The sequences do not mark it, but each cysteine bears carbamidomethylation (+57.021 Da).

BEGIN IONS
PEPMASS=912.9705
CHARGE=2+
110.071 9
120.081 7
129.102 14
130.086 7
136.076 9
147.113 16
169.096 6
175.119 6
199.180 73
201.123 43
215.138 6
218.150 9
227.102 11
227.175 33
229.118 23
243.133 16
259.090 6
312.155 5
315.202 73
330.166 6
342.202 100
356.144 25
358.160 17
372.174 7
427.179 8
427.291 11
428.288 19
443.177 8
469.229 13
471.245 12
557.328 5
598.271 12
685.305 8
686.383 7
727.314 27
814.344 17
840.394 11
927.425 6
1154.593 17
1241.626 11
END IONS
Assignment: IIDIESPEELEEIPAK (probable, 90%)
Mods: none
Molecular formula: C81H133N17O30
Theoretical neutral mass: 1823.9404 Da
Precursor mass error: -7.7 ppm
Backbone bonds with an ion: 9 of 15
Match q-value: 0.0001
Protein: GMF family protein (NCU10777, A7UX90)
Observed mass: 1823.926 Da
Interpreted peaks: [(129.102, "y1-H2O"), (130.086, "y1-NH3"), (147.113, "y1"), (169.096, "PA internal"), (199.180, "a2"), (201.123, "y2-NH3"), (215.138, "IE-CO internal"), (218.150, "y2"), (227.102, "PE internal"), (227.175, "b2"), (229.118, "ID internal"), (243.133, "IE internal"), (259.090, "EE internal"), (312.155, "IES-H2O internal"), (315.202, "y3"), (330.166, "IES internal"), (342.202, "b3"), (356.144, "PEE internal"), (358.160, "DIE internal"), (372.174, "EEL internal"), (428.288, "y4"), (443.177, "ESPE internal"), (469.229, "PEEL internal"), (471.245, "IDIE internal"), (557.328, "y5"), (598.271, "PEELE internal"), (727.314, "PEELEE internal"), (1154.593, "y10"), (1241.626, "y11")]

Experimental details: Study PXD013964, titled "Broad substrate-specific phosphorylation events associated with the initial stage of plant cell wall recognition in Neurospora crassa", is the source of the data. Origin (species): Neurospora crassa. Sample details: strain: FGSC 2489; genotype: wild type; medium: Vogel's salts, pre-grown on 2% sucrose; treatment: glucomannodextrins; dose: 2 mM; time: 2 minute. Enzyme: trypsin. Source instrument: Q Exactive.